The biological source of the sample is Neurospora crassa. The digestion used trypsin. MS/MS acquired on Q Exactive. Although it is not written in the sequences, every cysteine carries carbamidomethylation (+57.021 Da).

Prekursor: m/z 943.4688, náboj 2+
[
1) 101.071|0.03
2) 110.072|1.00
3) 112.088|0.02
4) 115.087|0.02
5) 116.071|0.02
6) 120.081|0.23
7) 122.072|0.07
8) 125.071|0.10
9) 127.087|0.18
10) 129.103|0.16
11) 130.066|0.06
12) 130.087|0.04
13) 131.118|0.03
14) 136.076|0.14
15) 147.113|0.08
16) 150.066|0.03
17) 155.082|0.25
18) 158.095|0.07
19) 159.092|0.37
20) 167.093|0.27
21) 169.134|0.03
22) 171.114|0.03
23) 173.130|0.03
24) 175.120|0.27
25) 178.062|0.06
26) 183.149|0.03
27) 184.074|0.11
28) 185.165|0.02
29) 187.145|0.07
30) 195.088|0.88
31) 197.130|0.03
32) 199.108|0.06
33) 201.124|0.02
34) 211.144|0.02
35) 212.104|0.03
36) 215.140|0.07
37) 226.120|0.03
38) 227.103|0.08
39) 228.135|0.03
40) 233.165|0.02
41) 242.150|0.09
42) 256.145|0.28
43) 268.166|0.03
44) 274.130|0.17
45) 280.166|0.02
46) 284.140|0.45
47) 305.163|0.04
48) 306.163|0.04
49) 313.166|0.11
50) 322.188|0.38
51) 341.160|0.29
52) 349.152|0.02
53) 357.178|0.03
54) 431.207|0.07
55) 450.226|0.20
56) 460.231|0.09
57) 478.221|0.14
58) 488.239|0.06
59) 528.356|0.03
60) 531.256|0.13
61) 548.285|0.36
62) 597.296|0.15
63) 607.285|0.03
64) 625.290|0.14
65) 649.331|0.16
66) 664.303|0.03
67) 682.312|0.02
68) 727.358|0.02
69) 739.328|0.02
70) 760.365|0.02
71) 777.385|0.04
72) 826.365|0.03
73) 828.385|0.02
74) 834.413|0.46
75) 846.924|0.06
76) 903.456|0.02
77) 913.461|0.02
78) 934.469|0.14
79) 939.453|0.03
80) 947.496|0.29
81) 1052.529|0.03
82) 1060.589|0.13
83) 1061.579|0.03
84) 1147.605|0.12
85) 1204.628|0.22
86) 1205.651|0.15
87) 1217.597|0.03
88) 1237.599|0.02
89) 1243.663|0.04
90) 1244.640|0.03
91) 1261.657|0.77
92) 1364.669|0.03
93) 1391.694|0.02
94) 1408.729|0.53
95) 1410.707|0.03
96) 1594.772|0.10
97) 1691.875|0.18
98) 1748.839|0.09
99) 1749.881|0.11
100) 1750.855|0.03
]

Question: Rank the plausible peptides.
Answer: HGPWFGGSLLGQTPEFR
Estimated probability: 99%

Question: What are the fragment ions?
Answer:
Imm-Q	101.071
Imm-H	110.072
Imm-R-NH3	112.088
Imm-F	120.081
int GP-CO	127.087
int GP	155.082
y1-NH3	158.095
Imm-W	159.092
a2	167.093
int LG	171.114
int SL-CO	173.130
y1	175.120
b2	195.088
int TP	199.108
int SL	201.124
int PE	227.103
int PW-CO	256.145
b3-H2O	274.130
int PW	284.140
y2-NH3	305.163
y2	322.188
int GPW	341.160
int FGGS	349.152
int PWF	431.207
a4	450.226
b4	478.221
y4-NH3	531.256
y4	548.285
a5	597.296
b5-H2O	607.285
b5	625.290
y5	649.331
b6-H2O	664.303
b6	682.312
b7	739.328
y6-NH3	760.365
y6	777.385
b8	826.365
y7	834.413
parent-H2O 2+	934.469
b9	939.453
y8	947.496
b10	1052.529
y9	1060.589
y10	1147.605
y11	1204.628
b12	1237.599
y12-H2O	1243.663
y12-NH3	1244.640
y12	1261.657
y13-NH3	1391.694
y13	1408.729
y15	1691.875